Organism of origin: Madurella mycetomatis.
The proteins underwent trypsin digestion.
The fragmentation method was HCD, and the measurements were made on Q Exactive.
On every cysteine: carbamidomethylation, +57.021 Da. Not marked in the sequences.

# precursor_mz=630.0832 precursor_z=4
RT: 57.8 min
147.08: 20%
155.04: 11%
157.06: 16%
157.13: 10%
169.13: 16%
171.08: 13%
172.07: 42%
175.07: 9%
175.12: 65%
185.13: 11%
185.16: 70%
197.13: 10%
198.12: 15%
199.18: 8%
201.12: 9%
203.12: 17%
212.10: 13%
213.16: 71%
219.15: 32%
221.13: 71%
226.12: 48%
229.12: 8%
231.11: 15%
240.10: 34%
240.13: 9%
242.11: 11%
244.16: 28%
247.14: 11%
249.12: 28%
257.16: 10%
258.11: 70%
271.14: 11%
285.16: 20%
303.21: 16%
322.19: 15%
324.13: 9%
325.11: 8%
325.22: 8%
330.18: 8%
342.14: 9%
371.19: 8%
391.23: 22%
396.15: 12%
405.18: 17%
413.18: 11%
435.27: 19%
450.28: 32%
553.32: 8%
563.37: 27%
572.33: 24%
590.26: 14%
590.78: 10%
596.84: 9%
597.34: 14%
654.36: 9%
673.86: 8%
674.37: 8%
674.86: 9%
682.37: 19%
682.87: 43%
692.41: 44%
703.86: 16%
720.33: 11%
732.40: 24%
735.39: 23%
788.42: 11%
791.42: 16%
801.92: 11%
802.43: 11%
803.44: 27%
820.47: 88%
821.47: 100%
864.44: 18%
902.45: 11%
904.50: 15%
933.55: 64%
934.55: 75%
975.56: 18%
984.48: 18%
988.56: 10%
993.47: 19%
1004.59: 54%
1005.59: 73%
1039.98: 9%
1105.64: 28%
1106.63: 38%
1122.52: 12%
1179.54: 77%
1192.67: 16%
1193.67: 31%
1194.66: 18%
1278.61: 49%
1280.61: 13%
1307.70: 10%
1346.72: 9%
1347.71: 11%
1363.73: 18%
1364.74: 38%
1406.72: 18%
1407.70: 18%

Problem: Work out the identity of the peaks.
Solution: [(175.12, "y1"), (322.19, "y2"), (435.27, "y3"), (572.33, "y4"), (735.39, "y5"), (864.44, "y6"), (1122.52, "y8"), (1179.54, "y9"), (1278.61, "y10"), (703.86, "y11++"), (801.92, "y13++"), (902.45, "y16++"), (213.16, "b2"), (185.16, "a2"), (242.11, "int. GSP"), (325.22, "int. PVK")]

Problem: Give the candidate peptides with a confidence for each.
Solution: VLIPQYGGSPVKVGEEEYHLFR (confidence 99%)

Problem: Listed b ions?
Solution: b2.